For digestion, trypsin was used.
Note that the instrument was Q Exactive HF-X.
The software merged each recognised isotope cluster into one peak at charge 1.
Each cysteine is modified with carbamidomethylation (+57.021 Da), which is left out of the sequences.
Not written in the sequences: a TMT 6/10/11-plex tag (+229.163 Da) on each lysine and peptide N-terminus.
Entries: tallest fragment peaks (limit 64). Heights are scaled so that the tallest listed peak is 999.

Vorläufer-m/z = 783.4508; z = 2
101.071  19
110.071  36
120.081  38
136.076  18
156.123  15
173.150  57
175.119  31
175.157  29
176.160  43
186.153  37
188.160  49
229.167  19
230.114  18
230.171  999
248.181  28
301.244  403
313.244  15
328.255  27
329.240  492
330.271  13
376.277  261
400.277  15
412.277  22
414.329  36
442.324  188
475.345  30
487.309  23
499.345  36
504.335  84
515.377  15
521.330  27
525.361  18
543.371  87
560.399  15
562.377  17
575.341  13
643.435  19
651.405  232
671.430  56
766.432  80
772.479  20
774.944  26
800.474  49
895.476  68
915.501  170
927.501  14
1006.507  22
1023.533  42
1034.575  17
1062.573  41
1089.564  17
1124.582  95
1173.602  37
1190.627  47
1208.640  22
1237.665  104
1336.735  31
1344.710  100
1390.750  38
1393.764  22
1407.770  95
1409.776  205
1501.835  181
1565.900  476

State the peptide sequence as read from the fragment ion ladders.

The precursor ion (m/z 783.4508, charge 2+) has a neutral mass of 1564.887 Da.

y series from the C-terminal end, starting value H2O + H+ (19.018):
y1 376.277: +357.259 = K(+229.16)
y2 504.335: +128.058 = Q
y3 651.405: +147.070 = F
y4 766.432: +115.027 = D
y5 895.476: +129.044 = E
y6 1023.533: +128.057 = Q
y7 1124.582: +101.049 = T
y8 1237.665: +113.083 = L/I
From the last y ion to the intact peptide (MH+): 328.23 = V with the terminal +229.16

The b series is read from the N-terminus and starts from a proton (1.007):
b1 329.240: +328.233 = V with the terminal +229.16
b2 442.324: +113.084 = L/I
b3 543.371: +101.047 = T
b4 671.430: +128.059 = Q
b5 800.474: +129.044 = E
b6 915.501: +115.027 = D
b7 1062.573: +147.072 = F
b8 1190.627: +128.054 = Q
Step from the last b ion to MH+ less water: 357.26 = K(+229.16)

VLTQEDFQK is the matched peptide, and its calculated mass is 1564.887 Da. Caveat: nothing in these steps tells L from I.

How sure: 99%
Identified fragments:
101.071: Imm-Q
120.081: Imm-F
230.114: internal-TQ
230.171: cleaved tag
301.244: a_1
329.240: b_1
376.277: y_1
414.329: a_2
442.324: b_2
487.309: y_2-NH3
504.335: y_2
515.377: a_3
525.361: b_3-H2O
543.371: b_3
643.435: a_4
651.405: y_3
671.430: b_4
766.432: y_4
772.479: a_5
774.944: precursor-NH3 2+
800.474: b_5
895.476: y_5
915.501: b_6
1006.507: y_6-NH3
1023.533: y_6
1034.575: a_7
1062.573: b_7
1124.582: y_7
1173.602: b_8-NH3
1190.627: b_8
1237.665: y_8
1565.900: precursor